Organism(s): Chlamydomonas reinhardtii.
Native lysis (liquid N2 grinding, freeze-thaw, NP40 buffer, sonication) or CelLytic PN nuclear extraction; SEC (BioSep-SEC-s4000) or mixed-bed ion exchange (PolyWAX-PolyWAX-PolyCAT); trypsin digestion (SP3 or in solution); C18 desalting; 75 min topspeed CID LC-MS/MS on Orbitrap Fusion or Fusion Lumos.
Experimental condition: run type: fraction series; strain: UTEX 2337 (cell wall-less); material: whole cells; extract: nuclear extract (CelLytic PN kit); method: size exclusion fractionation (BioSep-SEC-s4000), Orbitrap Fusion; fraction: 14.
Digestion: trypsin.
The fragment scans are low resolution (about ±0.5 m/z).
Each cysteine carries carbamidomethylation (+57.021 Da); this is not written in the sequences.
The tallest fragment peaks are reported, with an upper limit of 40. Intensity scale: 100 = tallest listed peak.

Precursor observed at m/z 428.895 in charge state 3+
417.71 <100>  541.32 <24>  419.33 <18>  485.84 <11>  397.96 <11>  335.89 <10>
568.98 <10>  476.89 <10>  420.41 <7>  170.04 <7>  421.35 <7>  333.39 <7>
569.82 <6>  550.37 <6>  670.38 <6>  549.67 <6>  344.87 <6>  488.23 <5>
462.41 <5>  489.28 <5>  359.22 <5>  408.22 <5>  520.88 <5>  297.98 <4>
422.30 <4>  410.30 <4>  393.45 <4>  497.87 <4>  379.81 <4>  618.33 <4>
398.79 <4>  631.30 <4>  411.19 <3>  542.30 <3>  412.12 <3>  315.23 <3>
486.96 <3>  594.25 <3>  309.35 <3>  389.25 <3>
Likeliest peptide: QGKPWAEVVDR (0.98)
Modified residues: none
Calculated mass: 1283.6622 Da
Backbone bonds with an ion: 5 of 10
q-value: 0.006
Peak assignments: 309.35 -> y5++; 335.89 -> y6-H2O++; 344.87 -> y6++; 389.25 -> y3+; 488.23 -> y4+; 541.32 -> y9-H2O++; 550.37 -> y9++